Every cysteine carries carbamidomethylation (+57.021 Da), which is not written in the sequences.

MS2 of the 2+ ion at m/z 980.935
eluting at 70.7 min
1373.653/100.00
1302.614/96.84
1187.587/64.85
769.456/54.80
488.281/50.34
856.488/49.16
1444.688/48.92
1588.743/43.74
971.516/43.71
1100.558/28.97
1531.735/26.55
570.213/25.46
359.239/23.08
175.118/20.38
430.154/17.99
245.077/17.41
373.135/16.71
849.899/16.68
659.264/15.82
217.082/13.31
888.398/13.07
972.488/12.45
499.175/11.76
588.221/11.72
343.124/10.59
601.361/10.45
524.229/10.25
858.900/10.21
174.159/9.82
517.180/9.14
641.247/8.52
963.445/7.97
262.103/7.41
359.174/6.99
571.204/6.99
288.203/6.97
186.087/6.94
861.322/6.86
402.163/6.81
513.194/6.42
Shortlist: {"DEQGSAADSEDSPAIEAIR": "confident, 99%"}
Intensity explained: 90%
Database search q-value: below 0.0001
Source protein: Delta-aminolevulinic acid dehydratase (Alad, G3HHZ9)
Protein positions: 88-106
Protein's organism: Cricetulus griseus
Stretches of unproven order: D1-E2, P13-A14
Peak labels:
  175.118 y1
  186.087 internal QG
  217.082 a2
  245.077 b2
  288.203 y2
  359.239 y3
  373.135 b3
  402.163 a4
  430.154 b4
  488.281 y4
  499.175 b5-H2O
  570.213 b6-H2O
  571.204 b6-NH3
  588.221 b6
  601.361 y5
  641.247 b7-H2O
  659.264 b7
  769.456 y7
  849.899 y17-H2O++
  856.488 y8
  858.900 y17++
  861.322 b9
  971.516 y9
  1100.558 y10
  1187.587 y11
  1302.614 y12
  1373.653 y13
  1444.688 y14
  1531.735 y15
  1588.743 y16

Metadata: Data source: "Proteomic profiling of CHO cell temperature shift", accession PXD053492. Source species: Cricetulus griseus. Conditions of this sample: strain: CHO-K1 (monoclonal antibody producing); material: cells; medium: SFM-II; treatment: temperature shift to 31 °C. The protein sample was treated with trypsin for digestion. Peptides were fragmented with HCD and the spectra were recorded on Orbitrap Eclipse.